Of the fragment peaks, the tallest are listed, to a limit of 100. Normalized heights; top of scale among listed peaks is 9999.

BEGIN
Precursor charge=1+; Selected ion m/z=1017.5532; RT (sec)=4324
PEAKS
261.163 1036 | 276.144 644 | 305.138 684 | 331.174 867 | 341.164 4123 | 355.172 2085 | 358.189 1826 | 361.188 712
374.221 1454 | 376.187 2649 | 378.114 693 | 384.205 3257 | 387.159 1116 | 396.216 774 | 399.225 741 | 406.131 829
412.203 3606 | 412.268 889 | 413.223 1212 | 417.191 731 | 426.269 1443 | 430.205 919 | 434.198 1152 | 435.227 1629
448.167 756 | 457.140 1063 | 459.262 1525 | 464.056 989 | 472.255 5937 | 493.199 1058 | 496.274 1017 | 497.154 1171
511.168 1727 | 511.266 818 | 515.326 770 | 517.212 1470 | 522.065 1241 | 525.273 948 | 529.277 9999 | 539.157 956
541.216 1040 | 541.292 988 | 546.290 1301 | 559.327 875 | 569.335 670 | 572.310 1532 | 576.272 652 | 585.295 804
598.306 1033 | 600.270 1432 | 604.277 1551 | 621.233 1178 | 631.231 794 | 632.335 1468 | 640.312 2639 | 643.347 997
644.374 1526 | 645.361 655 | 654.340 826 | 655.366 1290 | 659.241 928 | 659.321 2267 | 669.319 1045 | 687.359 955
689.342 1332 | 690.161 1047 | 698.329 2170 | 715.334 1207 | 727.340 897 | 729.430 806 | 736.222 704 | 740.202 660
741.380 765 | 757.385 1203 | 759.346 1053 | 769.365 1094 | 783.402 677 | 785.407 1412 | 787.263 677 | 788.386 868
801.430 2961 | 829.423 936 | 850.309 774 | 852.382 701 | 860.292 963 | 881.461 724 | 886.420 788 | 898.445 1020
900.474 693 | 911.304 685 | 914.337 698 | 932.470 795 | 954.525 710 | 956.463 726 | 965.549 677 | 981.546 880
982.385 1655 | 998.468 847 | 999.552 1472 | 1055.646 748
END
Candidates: {"FLDLGPWAV": "99%"}
Modified residues: none
Molecular formula: C51H72N10O12
Calculated monoisotopic mass: 1016.5331 Da
Mass error: +12.6 ppm
Intensity explained: 29%
Peak assignments: 472.255: y4; 529.277: y5; 757.385: y7; 261.163: b2; 376.187: b3; 546.290: b5; 643.347: b6; 829.423: b7; 900.474: b8; 801.430: a7; 341.164: int(GPW); 355.172: int(PWA); 399.225: int(LDLG); 412.203: int(GPWA)

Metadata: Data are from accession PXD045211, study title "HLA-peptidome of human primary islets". The sample derives from Homo sapiens. Sample details: material: pancreatic islets; clinical group: non-diabetic donor; treatment: none (untreated); extract: HLA class I-bound peptides (W6/32 immunoprecipitation). Prep note: protease digestion skipped. The data come from timsTOF SCP.